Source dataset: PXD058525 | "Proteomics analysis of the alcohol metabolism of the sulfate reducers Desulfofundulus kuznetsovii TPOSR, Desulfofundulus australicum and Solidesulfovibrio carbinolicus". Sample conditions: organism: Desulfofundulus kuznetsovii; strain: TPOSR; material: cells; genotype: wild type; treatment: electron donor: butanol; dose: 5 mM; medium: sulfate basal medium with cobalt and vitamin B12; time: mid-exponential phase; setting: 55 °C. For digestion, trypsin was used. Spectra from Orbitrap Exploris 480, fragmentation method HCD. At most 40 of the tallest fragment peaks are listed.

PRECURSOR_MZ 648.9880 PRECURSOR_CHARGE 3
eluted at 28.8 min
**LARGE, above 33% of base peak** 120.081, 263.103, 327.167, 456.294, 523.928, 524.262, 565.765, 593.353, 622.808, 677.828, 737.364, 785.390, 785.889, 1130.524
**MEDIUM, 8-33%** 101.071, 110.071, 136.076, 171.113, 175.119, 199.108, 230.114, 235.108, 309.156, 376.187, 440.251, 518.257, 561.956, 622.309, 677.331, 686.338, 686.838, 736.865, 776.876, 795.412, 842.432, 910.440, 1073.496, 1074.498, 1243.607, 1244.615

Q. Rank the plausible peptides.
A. FDLPTQIGYDSDHPLAR [confident, 99%]

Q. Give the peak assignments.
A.
101.071 → Imm-Q
110.071 → Imm-H
120.081 → Imm-F
136.076 → Imm-Y
171.113 → int IG
175.119 → y1
199.108 → int PT
230.114 → int TQ
235.108 → a2
263.103 → b2
309.156 → int PTQ-18
327.167 → int PTQ
376.187 → b3
440.251 → int LPTQ
456.294 → y4
523.928 → y14^3
565.765 → y10^2
593.353 → y5
622.309 → y11^2
622.808 → y11^2 M+1
677.331 → y12-18^2
677.828 → y12-17^2
686.338 → y12^2
736.865 → y13^2
776.876 → y14-17^2
785.390 → y14^2
795.412 → y7
910.440 → y8
1073.496 → y9
1074.498 → y9 M+1
1130.524 → y10
1243.607 → y11
1244.615 → y11 M+1